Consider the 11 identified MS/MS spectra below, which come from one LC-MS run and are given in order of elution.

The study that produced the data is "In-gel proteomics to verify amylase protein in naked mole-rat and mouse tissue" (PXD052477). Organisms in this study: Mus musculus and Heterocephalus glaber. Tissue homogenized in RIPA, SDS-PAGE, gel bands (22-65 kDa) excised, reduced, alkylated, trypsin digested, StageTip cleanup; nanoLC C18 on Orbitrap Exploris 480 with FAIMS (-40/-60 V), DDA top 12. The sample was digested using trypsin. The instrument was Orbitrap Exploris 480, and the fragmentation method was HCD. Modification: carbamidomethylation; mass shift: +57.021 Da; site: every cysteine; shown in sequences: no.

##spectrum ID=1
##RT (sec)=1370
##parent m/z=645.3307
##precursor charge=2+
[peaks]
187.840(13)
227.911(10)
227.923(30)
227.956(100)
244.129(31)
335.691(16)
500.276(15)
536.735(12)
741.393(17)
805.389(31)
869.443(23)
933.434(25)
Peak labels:
y(4): 500.276
y(7) +SAM(+15.99): 805.389
y(8) +Q: 933.434
b(3) +TAA: 244.129
y(7)-64: 741.393
y(8)-64: 869.443
Proposed sequence: TAALQSAM(+15.99)PVER (0.90)

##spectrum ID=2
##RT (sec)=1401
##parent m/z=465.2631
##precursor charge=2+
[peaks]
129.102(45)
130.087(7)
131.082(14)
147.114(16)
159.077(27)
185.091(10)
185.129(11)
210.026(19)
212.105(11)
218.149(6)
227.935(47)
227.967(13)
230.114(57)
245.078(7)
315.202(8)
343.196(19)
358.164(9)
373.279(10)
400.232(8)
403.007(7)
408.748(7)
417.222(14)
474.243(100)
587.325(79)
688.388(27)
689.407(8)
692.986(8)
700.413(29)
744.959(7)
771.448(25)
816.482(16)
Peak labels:
y(4): 417.222
y(5) +G: 474.243
y(6) +L: 587.325
y(7) +L: 700.413
y(8) +A: 771.448
b(2) +SA: 159.077
b(3) +A: 230.114
b(4) +L: 343.196
b(3)-18: 212.105
a(2): 131.082
a(4): 315.202
int AL: 185.129
Proposed sequence: SAALLGGGQR (0.99)

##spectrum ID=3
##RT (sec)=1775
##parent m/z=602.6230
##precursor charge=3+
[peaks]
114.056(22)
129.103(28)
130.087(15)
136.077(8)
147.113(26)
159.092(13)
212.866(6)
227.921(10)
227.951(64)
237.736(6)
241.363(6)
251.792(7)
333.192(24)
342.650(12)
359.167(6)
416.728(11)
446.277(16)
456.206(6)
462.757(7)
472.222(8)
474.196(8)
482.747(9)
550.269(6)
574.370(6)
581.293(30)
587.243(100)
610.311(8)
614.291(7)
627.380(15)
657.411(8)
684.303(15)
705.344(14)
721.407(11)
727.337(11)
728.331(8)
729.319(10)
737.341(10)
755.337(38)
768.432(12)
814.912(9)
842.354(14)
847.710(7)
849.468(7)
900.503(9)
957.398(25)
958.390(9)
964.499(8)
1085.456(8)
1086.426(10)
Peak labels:
y(1) +K: 147.113
y(2) +W: 333.192
y(3) +L: 446.277
y(4) +K: 574.370
y(5) +M(+15.99): 721.407
y(6) +Q: 849.468
y(7) +D: 964.499
y(7)^2+: 482.747
y(10)^2+ +PAS: 610.311
b(1) +(+42.01)-A: 114.056
b(4) +DSR: 472.222
b(5) +D: 587.243
b(6) +P: 684.303
b(6)^2+: 342.650
b(7) +A: 755.337
b(8) +S: 842.354
b(9) +D: 957.398
b(10) +Q: 1085.456
b(13)^2+ +M(+15.99)KL: 737.341
y(1)-18: 129.103
y(1)-17: 130.087
y(5)-64: 657.411
y(6)-17^2+: 416.728
b(13)-18^2+: 728.331
a(7): 727.337
precursor-64^3+: 581.293
int DSR: 359.167
int DSRD: 474.196
immonium W: 159.092
Proposed sequence: (+42.01)-ADSRDPASDQM(+15.99)KLWK (0.99)

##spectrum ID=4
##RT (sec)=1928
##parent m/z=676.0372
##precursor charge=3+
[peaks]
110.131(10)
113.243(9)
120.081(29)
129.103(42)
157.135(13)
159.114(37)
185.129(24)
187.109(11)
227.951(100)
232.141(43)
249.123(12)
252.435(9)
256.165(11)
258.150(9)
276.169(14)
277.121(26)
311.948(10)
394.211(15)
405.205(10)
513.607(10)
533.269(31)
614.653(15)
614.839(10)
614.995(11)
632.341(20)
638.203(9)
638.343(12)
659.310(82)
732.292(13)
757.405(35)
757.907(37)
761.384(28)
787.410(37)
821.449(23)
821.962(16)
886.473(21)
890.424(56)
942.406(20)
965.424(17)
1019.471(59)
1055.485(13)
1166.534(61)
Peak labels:
y(2) +GR: 232.141
y(7): 659.310
y(8) +K: 787.410
y(8)^2+: 394.211
y(9) +V: 886.473
y(12)^2+ +LTQ: 614.839
y(15)^2+ +GID: 757.405
y(16)^2+ +K: 821.449
y(19)^3+ +AAE: 638.343
b(2) +LA: 185.129
b(3) +A: 256.165
a(2): 157.135
y(15)^2+ isotope: 757.907
Proposed sequence: LAAEKGIDLTQVKGTGPDGR (0.90)

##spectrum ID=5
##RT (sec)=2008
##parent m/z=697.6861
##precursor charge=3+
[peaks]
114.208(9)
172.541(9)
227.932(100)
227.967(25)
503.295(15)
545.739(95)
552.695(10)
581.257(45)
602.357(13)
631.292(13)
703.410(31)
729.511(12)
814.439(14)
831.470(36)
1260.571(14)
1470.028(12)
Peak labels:
y(5): 503.295
y(6) +V: 602.357
y(7) +T: 703.410
y(8) +Q: 831.470
b(12)^2+: 545.739
b(13)^2+ +A: 581.257
b(14) +V: 1260.571
y(8)-17: 814.439
Proposed sequence: (-17.03)-QAGGREHAGGADAVQTVTGGLR (0.90)

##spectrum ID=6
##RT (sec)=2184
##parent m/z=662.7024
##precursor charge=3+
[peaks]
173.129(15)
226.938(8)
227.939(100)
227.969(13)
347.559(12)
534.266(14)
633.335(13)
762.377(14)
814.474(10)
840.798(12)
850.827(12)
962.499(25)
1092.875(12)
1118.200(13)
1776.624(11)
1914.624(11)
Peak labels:
y(5): 534.266
y(6) +V: 633.335
y(7) +E: 762.377
y(9) +SL: 962.499
b(7): 814.474
a(2): 173.129
Proposed sequence: TVKDKEIPISLEVSQGSR (0.90)

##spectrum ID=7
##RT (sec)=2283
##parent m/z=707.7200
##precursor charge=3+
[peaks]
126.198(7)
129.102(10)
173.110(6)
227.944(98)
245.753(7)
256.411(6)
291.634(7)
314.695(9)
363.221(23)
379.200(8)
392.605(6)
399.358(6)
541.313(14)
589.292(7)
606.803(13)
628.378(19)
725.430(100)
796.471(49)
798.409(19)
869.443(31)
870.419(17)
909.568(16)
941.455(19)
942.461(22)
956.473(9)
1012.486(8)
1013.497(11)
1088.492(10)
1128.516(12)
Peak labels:
y(6): 628.378
y(6)^2+: 314.695
y(7) +P: 725.430
y(7)^2+: 363.221
y(8) +A: 796.471
y(9) +L: 909.568
b(5): 541.313
b(7) +QE: 798.409
b(8) +A: 869.443
b(9) +S: 956.473
b(11)^2+ +QQ: 606.803
Proposed sequence: KANNIQEASQQLAPPAALTR (0.90)

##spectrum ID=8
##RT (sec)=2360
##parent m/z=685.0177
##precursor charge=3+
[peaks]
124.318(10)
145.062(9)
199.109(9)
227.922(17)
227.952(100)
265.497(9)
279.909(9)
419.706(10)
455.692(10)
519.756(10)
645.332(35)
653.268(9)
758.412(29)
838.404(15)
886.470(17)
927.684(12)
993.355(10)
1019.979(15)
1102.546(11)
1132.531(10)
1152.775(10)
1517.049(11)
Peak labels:
y(5): 645.332
y(6) +I: 758.412
y(7) +Q: 886.470
y(9) +SE: 1102.546
b(8): 838.404
b(8)^2+: 419.706
b(10)^2+ +LS: 519.756
Proposed sequence: KHADSVAELSEQIDNLQR (0.90)

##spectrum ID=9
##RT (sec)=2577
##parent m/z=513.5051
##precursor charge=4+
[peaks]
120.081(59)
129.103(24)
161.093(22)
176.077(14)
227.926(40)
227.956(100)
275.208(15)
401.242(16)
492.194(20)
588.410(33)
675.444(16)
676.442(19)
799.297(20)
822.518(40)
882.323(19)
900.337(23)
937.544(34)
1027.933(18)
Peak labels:
y(2) +KK: 275.208
y(5) +SLL: 588.410
y(6) +S: 675.444
y(7) +F: 822.518
y(8) +D: 937.544
b(9): 900.337
y(1)-18: 129.103
b(9)-18: 882.323
b(10)-18^2+: 492.194
a(2): 161.093
int SSLL: 401.242
immonium F: 120.081
Proposed sequence: TSDSHEDAGTLDFSSLLKK (0.90)

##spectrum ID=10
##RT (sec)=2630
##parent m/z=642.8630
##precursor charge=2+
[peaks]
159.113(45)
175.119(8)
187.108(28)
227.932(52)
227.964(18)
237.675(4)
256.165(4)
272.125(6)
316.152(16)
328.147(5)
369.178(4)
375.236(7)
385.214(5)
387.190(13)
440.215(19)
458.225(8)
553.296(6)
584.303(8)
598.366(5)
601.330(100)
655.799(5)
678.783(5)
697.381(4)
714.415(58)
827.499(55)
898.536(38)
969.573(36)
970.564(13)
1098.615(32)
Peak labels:
y(1) +R: 175.119
y(3) +SL: 375.236
y(5) +PE: 601.330
y(6) +L: 714.415
y(7) +L: 827.499
y(8) +A: 898.536
y(9) +A: 969.573
y(10) +E: 1098.615
b(2) +SV: 187.108
b(3) +E: 316.152
b(4) +A: 387.190
b(5) +A: 458.225
y(5)-17: 584.303
b(4)-18: 369.178
b(5)-18: 440.215
b(6)-18: 553.296
a(2): 159.113
int AAL: 256.165
int EAA: 272.125
Proposed sequence: SVEAALLPESLR (0.99)

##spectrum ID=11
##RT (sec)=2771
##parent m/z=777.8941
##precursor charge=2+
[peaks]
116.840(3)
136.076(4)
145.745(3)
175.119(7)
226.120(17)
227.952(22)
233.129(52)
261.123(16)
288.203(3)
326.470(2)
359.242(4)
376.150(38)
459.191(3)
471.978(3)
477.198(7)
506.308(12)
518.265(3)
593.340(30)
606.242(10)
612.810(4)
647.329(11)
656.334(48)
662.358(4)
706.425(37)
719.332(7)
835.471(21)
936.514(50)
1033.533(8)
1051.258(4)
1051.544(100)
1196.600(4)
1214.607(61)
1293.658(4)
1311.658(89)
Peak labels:
y(1) +R: 175.119
y(2) +L: 288.203
y(3) +A: 359.242
y(4) +F: 506.308
y(5) +S: 593.340
y(6) +L: 706.425
y(7) +E: 835.471
y(8) +T: 936.514
y(9) +D: 1051.544
y(10) +Y: 1214.607
y(11) +P: 1311.658
y(11)^2+: 656.334
y(9)-18: 1033.533
y(10)-18: 1196.600
y(11)-18: 1293.658
y(11)-18^2+: 647.329
b(3)-18: 226.120
int PY-28: 233.129
int PY: 261.123
int PYD: 376.150
int PYDT: 477.198
int PYDTE: 606.242
immonium Y: 136.076
Proposed sequence: GSVPYDTELSFALR (0.99)